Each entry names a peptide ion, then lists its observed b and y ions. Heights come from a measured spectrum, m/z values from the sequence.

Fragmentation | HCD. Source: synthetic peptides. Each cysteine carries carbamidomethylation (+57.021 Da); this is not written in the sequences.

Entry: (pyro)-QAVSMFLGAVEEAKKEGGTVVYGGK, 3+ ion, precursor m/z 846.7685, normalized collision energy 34
147.113;12 y1+ | 183.076;4 b2+ | 204.134;13 y2+ | 261.156;50 y3+ |
282.145;40 b3+ | 369.177;100 b4+ | 424.219;91 y4+ | 500.217;34 b5+ |
523.287;28 y5+ | 547.796;4 y11++ | 611.843;4 y12++ | 622.356;5 y6+ |
647.286;11 b6+ | 711.883;8 y14++ | 723.404;3 y7+ | 760.370;2 b7+ |
776.404;12 y15++ | 780.425;6 y8+ | 817.391;6 b8+ | 825.938;16 y16++ |
837.446;21 y9+ | 861.457;14 y17++ | 889.968;84 y18++ | 946.510;56 y19++ |
966.489;23 y10+ | 1020.044;44 y20++ | 1085.564;10 y21++ | 1094.584;24 y11+ |
1129.080;10 y22++ | 1222.679;13 y12+ | 1293.716;11 y13+ | 1422.759;7 y14+ |
1551.801;9 y15+ | 1650.870;3 y16+ | 1778.928;3 y18+

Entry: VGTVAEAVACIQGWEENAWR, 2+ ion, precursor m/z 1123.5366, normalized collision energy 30
157.097;2 b2+ | 175.119;23 y1+ | 258.145;28 b3+ | 357.213;4 b4+ |
361.198;21 y2+ | 428.250;12 b5+ | 432.235;15 y3+ | 546.278;30 y4+ |
557.293;15 b6+ | 628.330;48 b7+ | 675.321;30 y5+ | 727.398;15 b8+ |
798.436;9 b9+ | 804.363;36 y6+ | 958.466;6 b10+ | 990.443;21 y7+ |
1047.464;93 y8+ | 1175.523;59 y9+ | 1288.607;36 y10+ | 1448.638;64 y11+ |
1519.675;100 y12+ | 1618.743;31 y13+ | 1689.780;23 y14+ | 1818.823;6 y15+ |
1889.860;3 y16+

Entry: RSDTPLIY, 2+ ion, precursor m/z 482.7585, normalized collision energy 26
182.081;40 y1+ | 279.138;13 b5++ | 295.165;12 y2+ | 335.680;4 b6++ |
359.167;1 b3+ | 392.222;2 b7++ | 460.215;7 b4+ | 670.352;100 b6+ |
783.436;54 b7+

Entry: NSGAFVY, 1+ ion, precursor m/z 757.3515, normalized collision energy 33
182.081;6 y1+ | 202.082;55 b2+ | 259.104;75 b3+ | 281.150;14 y2+ |
330.141;100 b4+ | 477.209;26 b5+ | 576.278;13 b6+

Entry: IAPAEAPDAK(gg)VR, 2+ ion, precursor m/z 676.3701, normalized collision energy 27
175.119;2 y1+ | 185.128;3 b2+ | 282.181;2 b3+ | 353.218;1 b4+ |
400.225;2 y6++ | 482.261;3 b5+ | 500.265;2 y8++ | 535.783;2 y9++ |
553.298;5 b6+ | 584.309;100 y10++ | 587.362;3 y4+ | 619.828;11 y11++ |
702.389;2 y5+ | 799.442;42 y6+ | 870.479;16 y7+ | 999.522;11 y8+ |
1070.559;7 y9+ | 1167.612;7 y10+

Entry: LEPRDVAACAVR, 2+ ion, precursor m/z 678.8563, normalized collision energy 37
175.119;23 y1+ | 243.134;5 b2+ | 345.224;2 y3+ | 505.255;3 y4+ |
509.267;1 y9++ | 557.793;100 y10++ | 576.292;5 y5+ | 611.315;5 b5+ |
647.329;12 y6+ | 746.398;12 y7+ | 781.420;2 b7+ | 852.457;6 b8+ |
861.425;15 y8+ | 1012.488;3 b9+ | 1083.525;6 b10+ | 1182.594;2 b11+

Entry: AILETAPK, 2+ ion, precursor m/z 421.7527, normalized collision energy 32
147.113;7 y1+ | 185.128;29 b2+ | 244.166;100 y2+ | 298.213;2 b3+ |
315.203;16 y3+ | 329.692;2 y6++ | 416.250;27 y4+ | 545.293;30 y5+ |
658.377;98 y6+ | 771.461;3 y7+

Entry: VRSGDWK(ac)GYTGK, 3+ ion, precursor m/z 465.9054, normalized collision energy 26
147.113;5 y1+ | 204.134;10 y2+ | 256.177;2 b2+ | 305.182;17 y3+ |
348.190;9 y6++ | 436.225;5 b7++ | 441.229;6 y7++ | 464.735;2 b8++ |
468.245;8 y4+ | 515.257;30 b5+ | 525.267;100 y5+ | 695.372;15 y6+ |
701.337;11 b6+ | 871.442;2 b7+ | 928.464;2 b8+

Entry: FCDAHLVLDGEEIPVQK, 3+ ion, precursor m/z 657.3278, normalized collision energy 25
147.113;18 y1+ | 236.150;8 y4++ | 275.171;8 y2+ | 308.106;8 b2+ |
316.118;7 b5++ | 357.213;3 y6++ | 372.660;21 b6++ | 374.240;2 y3+ |
422.195;21 b7++ | 471.293;100 y4+ | 478.737;8 b8++ | 536.250;17 b9++ |
564.301;5 y10++ | 564.761;7 b10++ | 584.377;22 y5+ | 629.282;13 b11++ |
631.229;9 b5+ | 693.803;22 b12++ | 713.419;37 y6+ | 738.906;2 y13++ |
744.313;16 b6+ | 750.345;4 b13++ | 774.425;5 y14++ | 831.938;12 y15++ |
842.462;7 y7+ | 843.382;30 b7+ | 899.483;25 y8+ | 911.954;13 y16++ |
912.435;41 b16++ | 956.466;16 b8+ | 1014.510;31 y9+ | 1071.493;12 b9+ |
1127.594;14 y10+ | 1128.514;4 b10+ | 1226.663;5 y11+ | 1257.557;4 b11+ |
1386.599;12 b12+ | 1499.683;5 b13+

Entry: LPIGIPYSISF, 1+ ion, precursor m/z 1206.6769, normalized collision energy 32
166.086;1 y1+ | 211.144;23 b2+ | 253.118;15 y2+ | 324.228;5 b3+ |
366.202;2 y3+ | 381.250;100 b4+ | 453.234;2 y4+ | 494.334;17 b5+ |
713.350;18 y6+ | 841.482;2 b8+

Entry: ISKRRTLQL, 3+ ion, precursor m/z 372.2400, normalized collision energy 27
132.102;11 y1+ | 371.738;5 b6++ | 428.280;11 b7++ | 457.798;8 y7++ |
492.309;83 b8++ | 501.314;100 y8++

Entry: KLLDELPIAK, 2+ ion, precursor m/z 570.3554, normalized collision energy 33
147.113;29 y1+ | 218.150;51 y2+ | 242.186;16 b2+ | 331.234;3 y3+ |
355.270;9 b3+ | 356.716;3 b6++ | 405.242;7 b7++ | 428.287;100 y4+ |
470.297;11 b4+ | 541.371;16 y5+ | 599.340;8 b5+ | 670.413;20 y6+ |
712.424;57 b6+ | 785.440;43 y7+ | 809.477;7 b7+ | 898.524;96 y8+ |
922.561;20 b8+ | 993.598;11 b9+ | 1011.608;45 y9+

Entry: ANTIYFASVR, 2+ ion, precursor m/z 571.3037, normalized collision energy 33
175.119;8 y1+ | 186.087;23 b2+ | 274.187;2 y2+ | 287.135;26 b3+ |
361.219;6 y3+ | 400.219;1 b4+ | 432.257;15 y4+ | 579.325;35 y5+ |
742.388;100 y6+ | 855.472;21 y7+ | 956.520;15 y8+

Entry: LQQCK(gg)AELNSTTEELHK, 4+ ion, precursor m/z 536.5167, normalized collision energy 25
147.113;19 y1+ | 242.150;85 b2+ | 284.172;14 y2+ | 370.208;28 b3+ |
378.698;25 y6++ | 386.692;23 b5++ | 397.256;12 y3+ | 422.211;17 b6++ |
429.222;14 y7++ | 472.738;23 y8++ | 486.732;22 b7++ | 526.298;20 y4+ |
529.759;51 y9++ | 538.609;19 y13+++ | 543.274;12 b8++ | 586.301;71 y10++ |
591.953;26 y14+++ | 600.296;8 b9++ | 634.639;44 y15+++ | 643.812;11 b10++ |
650.823;74 y11++ | 655.341;42 y5+ | 666.318;18 b16+++ | 677.325;53 y16+++ |
686.341;100 y12++ | 756.389;91 y6+ | 772.377;8 b5+ | 807.410;10 y13++ |
857.436;30 y7+ | 944.468;38 y8+ | 972.457;8 b7+ | 1058.511;20 y9+